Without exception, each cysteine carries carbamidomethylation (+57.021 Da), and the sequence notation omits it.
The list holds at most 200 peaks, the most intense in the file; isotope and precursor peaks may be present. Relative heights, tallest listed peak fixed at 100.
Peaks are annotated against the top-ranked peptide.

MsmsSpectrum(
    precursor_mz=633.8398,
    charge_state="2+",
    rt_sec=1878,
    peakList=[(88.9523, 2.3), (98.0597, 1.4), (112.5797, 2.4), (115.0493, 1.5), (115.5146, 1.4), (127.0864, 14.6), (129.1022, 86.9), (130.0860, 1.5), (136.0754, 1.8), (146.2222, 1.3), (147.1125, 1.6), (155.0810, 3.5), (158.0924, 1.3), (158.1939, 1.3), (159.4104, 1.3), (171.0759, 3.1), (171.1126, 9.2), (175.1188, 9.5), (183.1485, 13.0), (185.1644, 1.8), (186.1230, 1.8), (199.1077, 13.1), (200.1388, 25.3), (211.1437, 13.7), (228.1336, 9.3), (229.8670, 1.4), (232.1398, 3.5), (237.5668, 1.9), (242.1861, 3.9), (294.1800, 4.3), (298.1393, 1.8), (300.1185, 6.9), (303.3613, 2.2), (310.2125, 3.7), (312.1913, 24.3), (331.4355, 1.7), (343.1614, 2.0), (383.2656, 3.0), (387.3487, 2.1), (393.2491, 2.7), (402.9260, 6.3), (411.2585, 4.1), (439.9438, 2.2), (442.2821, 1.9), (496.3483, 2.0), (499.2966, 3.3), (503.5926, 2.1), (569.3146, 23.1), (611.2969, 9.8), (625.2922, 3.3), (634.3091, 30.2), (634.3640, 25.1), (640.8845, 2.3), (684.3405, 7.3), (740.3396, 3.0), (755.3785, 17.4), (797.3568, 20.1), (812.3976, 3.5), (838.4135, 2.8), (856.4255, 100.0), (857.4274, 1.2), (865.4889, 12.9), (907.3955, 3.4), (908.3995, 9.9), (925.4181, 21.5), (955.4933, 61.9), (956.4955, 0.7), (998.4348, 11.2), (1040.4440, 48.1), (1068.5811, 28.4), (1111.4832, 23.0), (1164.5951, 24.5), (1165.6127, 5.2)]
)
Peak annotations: 175.12 = y1 | 232.14 = y2 | 569.31 = y5 | 684.34 = y6 | 755.38 = y7 | 856.43 = y8 | 955.49 = y9 | 1068.58 = y10 | 199.11 = b2 | 312.19 = b3 | 411.26 = b4 | 158.09 = y1-NH3 | 838.41 = y8-H2O | 294.18 = b3-H2O | 393.25 = b4-H2O | 171.11 = a2 | 383.27 = a4 | 183.15 = internal-PL-CO | 211.14 = internal-PL | 310.21 = internal-PLV | 857.43 = y8 M+1 | 956.50 = y9 M+1
Peptide: TPLVTADTHVGR
Estimated confidence: 99%
PTMs: none; Molecular formula: C54H91N17O18; Theoretical neutral mass: 1265.6728 Da; Matched intensity: 43%; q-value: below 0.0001; Protein: Phosphatidylinositol-4,5-bisphosphate 4-phosphatase (A0A3Q0KD87); Location: 5-16; Organism: Schistosoma mansoni; Precursor neutral mass: 1265.665 Da

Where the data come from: The sample derives from Schistosoma mansoni. Experimental condition: material: esophageal fragment of adult worm; time: adult, 45 days after mouse infection. The digestion used trypsin. Data acquired on Q Exactive HF.